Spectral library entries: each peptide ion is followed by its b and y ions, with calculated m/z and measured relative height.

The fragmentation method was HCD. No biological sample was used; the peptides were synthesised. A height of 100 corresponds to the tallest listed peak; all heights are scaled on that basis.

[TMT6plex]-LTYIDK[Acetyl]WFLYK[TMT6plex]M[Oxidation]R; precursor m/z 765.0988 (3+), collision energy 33
175.12 , 33 "y1"
322.15 , 6 "y2"
343.25 , 52 "b1"
421.74 , 4 "y4++"
444.30 , 22 "b2"
478.28 , 5 "y5++"
503.29 , 15 "b6++"
551.82 , 6 "y6++"
596.33 , 15 "b7++"
607.37 , 17 "b3"
644.86 , 7 "y7++"
669.87 , 11 "b8++"
720.45 , 31 "b4"
729.91 , 82 "y8++"
787.42 , 5 "y9++"
835.48 , 100 "b5"
842.48 , 8 "y4"
843.97 , 4 "y10++"
925.50 , 7 "y11++"
955.56 , 7 "y5"
976.02 , 16 "y12++"
986.57 , 11 "b11++"
1005.58 , 44 "b6"
1060.09 , 12 "b12++"
1102.63 , 4 "y6"
1191.66 , 11 "b7"
1338.73 , 4 "b8"
1451.81 , 3 "b9"

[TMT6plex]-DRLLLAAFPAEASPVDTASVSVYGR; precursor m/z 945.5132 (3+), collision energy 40
175.12 , 24 "y1"
232.14 , 8 "y2"
251.15 , 5 "b2++"
307.69 , 2 "b3++"
345.20 , 7 "b1"
364.24 , 6 "b4++"
395.20 , 18 "y3"
420.78 , 16 "b5++"
456.30 , 49 "b6++"
491.82 , 91 "b7++"
494.27 , 8 "y4"
501.30 , 8 "b2"
565.35 , 89 "b8++"
581.30 , 28 "y5"
613.88 , 32 "b9++"
614.38 , 13 "b3"
649.40 , 49 "b10++"
680.37 , 14 "y6"
713.92 , 56 "b11++"
727.47 , 8 "b4"
749.43 , 16 "b12++"
767.40 , 35 "y7"
792.95 , 8 "b13++"
838.44 , 31 "y8"
840.55 , 12 "b5"
911.59 , 34 "b6"
939.49 , 97 "y9"
948.53 , 2 "b16++"
982.62 , 68 "b7"
1054.52 , 69 "y10"
1129.69 , 85 "b8"
1153.58 , 25 "y11"
1250.64 , 100 "y12"
1297.78 , 8 "b10"
1337.67 , 30 "y13"
1408.71 , 19 "y14"
1426.83 , 14 "b11"
1497.86 , 4 "b12"
1537.75 , 9 "y15"
1584.89 , 4 "b13"
1608.79 , 5 "y16"
1705.84 , 6 "y17"

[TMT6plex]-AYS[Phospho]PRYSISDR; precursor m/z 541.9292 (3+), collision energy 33
175.12 , 16 "y1"
301.21 , 2 "b1"
377.18 , 1 "y3"
442.72 , 3 "b5++"
464.27 , 2 "b2"
490.26 , 1 "y4"
497.26 , 100 "y8++"
577.29 , 4 "y5"
725.33 , 1 "b10++"
740.36 , 5 "y6"

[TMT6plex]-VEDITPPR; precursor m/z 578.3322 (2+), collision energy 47
175.12 , 24 "y1"
272.17 , 7 "y2"
329.24 , 12 "b1"
369.22 , 27 "y3"
458.28 , 13 "b2"
470.27 , 6 "y4"
573.31 , 100 "b3"
583.36 , 19 "y5"
686.39 , 19 "b4"
698.38 , 5 "y6"
787.44 , 8 "b5"
827.43 , 3 "y7"

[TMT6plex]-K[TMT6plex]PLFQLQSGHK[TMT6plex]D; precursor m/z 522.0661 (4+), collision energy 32
134.04 , 6 "y1"
294.22 , 37 "b1++"
314.68 , 29 "y3++"
343.20 , 9 "y4++"
386.71 , 17 "y5++"
399.29 , 26 "b3++"
450.74 , 2 "y6++"
472.82 , 38 "b4++"
491.30 , 57 "y2"
532.32 , 17 "b10+++"
536.85 , 100 "b5++"
587.43 , 8 "b1"
593.39 , 43 "b6++"
628.36 , 15 "y3"
644.85 , 5 "y9++"
657.42 , 20 "b7++"
685.38 , 18 "y4"
700.94 , 8 "b8++"
729.45 , 17 "b9++"
749.91 , 12 "y11++"
772.42 , 26 "y5"
900.47 , 3 "y6"
1013.56 , 2 "y7"

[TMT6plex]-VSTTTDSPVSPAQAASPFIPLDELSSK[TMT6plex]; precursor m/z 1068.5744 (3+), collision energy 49
329.24 , 45 "b1"
376.28 , 28 "y1"
416.27 , 30 "b2"
463.31 , 21 "y2"
517.32 , 29 "b3"
550.34 , 20 "y3"
618.37 , 31 "b4"
663.42 , 10 "y4"
719.41 , 12 "b5"
792.47 , 13 "y5"
834.44 , 100 "b6"
907.49 , 9 "y6"
921.47 , 49 "b7"
1018.53 , 10 "b8"
1117.63 , 20 "y8"
1204.63 , 6 "b10"

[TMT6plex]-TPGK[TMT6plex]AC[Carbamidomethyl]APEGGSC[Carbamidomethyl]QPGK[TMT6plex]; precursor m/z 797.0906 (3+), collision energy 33
265.68 , 4 "y3++"
331.22 , 60 "b1"
376.28 , 11 "y1"
421.78 , 7 "b4++"
433.30 , 8 "y2"
457.30 , 7 "b5++"
530.35 , 100 "y3"
537.31 , 25 "b6++"
572.83 , 46 "b7++"
621.36 , 2 "b8++"
623.31 , 22 "y10++"
658.41 , 9 "y4"
658.83 , 4 "y11++"
685.88 , 34 "b9++"
714.39 , 12 "b10++"
742.90 , 11 "b11++"
786.42 , 11 "b12++"
818.44 , 8 "y5"
866.43 , 13 "b13++"
905.47 , 4 "y6"
913.59 , 2 "b5"
930.46 , 35 "b14++"
952.99 , 3 "y14++"
962.49 , 6 "y7"
1019.51 , 13 "y8"
1030.03 , 51 "y16++"
1073.62 , 2 "b6"
1144.65 , 8 "b7"
1245.61 , 16 "y10"
1316.65 , 3 "y11"
1370.75 , 2 "b9"
1476.68 , 2 "y12"